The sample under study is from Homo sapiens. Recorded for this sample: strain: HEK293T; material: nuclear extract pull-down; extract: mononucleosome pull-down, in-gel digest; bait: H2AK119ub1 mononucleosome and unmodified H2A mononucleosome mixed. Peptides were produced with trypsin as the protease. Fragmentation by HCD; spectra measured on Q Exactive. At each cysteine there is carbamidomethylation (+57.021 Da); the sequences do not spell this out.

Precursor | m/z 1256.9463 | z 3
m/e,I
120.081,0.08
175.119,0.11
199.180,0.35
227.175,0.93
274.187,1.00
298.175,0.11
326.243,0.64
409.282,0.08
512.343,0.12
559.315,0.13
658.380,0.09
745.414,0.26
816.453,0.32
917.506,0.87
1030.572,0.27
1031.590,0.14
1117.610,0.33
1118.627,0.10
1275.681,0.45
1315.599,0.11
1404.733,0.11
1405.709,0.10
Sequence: LLVVSLEEAWPLHGDCETDAEEGTSLTASVVADVR (confidence 90%)
Molecular formula: C162H258N42O59S | Intensity explained: 89% | Bond coverage: 14 of 34 | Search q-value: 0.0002 | Source protein: Mediator of DNA damage checkpoint protein 1 (MDC1, Q14676) | Protein positions: 562-596 | Species: Homo sapiens
Peaks accounted for:
175.119	y1
274.187	y2
559.315	y5
658.380	y6
745.414	y7
816.453	y8
917.506	y9
1030.572	y10
1117.610	y11
1275.681	y13
1404.733	y14
227.175	b2
326.243	b3
512.343	b5
199.180	a2